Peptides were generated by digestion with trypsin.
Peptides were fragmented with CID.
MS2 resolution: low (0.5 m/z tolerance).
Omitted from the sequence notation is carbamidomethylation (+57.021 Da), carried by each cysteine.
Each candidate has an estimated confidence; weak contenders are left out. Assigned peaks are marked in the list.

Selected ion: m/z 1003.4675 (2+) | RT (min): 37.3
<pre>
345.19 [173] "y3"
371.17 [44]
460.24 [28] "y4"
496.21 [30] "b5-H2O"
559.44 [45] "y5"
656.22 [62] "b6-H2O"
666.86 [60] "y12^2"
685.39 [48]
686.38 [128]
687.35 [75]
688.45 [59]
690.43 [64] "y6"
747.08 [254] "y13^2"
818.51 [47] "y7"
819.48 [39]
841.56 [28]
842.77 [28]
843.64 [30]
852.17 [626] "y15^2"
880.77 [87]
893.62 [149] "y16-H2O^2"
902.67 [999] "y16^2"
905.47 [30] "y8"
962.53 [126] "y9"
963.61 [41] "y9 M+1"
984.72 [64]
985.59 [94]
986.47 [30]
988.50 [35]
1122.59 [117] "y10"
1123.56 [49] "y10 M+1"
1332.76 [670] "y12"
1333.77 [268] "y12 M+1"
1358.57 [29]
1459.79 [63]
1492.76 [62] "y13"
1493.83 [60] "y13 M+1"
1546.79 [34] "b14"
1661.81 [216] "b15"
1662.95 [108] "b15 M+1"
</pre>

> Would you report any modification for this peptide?
Modifications to report: none.

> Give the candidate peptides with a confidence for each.
SDTPLCPLCGSKMVDGIR - 90%

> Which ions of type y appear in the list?
y3, y4, y5, y6, y7, y8, y9, y10, y12, y13, y15 and y16.

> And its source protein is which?
Uncharacterized protein YdjO (ydjO, O34759), residues 38 to 55.